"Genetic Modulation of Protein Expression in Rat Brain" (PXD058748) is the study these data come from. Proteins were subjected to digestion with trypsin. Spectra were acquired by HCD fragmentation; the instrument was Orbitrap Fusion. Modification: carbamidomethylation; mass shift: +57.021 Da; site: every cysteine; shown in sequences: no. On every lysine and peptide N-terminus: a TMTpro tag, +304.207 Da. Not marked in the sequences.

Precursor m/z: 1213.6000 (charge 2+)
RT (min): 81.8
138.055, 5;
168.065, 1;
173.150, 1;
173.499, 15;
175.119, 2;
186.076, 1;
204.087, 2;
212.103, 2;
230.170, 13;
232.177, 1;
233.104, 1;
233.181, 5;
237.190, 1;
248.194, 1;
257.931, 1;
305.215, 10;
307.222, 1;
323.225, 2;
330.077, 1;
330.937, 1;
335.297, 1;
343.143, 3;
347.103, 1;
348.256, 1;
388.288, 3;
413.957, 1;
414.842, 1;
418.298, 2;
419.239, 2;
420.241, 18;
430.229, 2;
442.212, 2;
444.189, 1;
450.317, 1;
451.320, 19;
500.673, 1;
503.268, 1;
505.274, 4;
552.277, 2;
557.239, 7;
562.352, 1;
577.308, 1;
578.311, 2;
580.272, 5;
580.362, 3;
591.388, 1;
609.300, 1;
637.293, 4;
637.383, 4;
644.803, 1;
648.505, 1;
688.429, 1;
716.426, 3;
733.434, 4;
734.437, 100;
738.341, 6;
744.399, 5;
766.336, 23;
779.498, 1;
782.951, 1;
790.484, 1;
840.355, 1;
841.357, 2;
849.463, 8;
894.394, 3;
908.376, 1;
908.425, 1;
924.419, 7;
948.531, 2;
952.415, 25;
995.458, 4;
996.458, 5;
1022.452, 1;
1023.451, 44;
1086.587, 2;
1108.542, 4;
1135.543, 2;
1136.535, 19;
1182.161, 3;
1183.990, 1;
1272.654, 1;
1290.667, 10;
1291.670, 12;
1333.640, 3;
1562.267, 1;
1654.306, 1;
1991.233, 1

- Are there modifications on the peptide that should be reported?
  No reportable modification.

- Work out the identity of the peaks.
  y1 +K 451.320 | y2 +E 580.362 | y3 +G 637.383 | y4 +P 734.437 | y5 +D 849.463 | y6 +V 948.531 | y10 1290.667 | b1 +D 420.241 | b2 +C 580.272 | b3 +G 637.293 | b4 +E 766.336 | b5 +W 952.415 | b6 +A 1023.451 | b7 +I 1136.535 | y2-H2O 562.352 | y4-H2O 716.426 | y10-H2O 1272.654 | a2 552.277 | a3 609.300 | a4 738.341 | a5 924.419 | a6 995.458 | a7 1108.542 | internal PGG 212.103 | internal PGGM 343.143 | internal CGE 347.103 | internal PGGMV 442.212 | internal GEWA 444.189 | internal PGGMVD 557.239 | tag ion 305.215 | y10 iso1 1291.670

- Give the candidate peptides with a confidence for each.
  DCGEWAIPGGMVDPGEK
Certainty: 99%
Lower-ranked matches: -

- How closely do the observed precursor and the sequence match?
  Calculated m/z 1213.6024 implies an error of -2.0 ppm.

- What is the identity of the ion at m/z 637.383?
  m/z 637.383 represents y3, namely the last 3 residues (GEK), charge 1+.

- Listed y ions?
  y1, y2, y3, y4, y5, y6 and y10.

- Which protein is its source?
  ADP-ribose pyrophosphatase, mitochondrial (Nudt9, Q5XIG0), residues 206 to 222.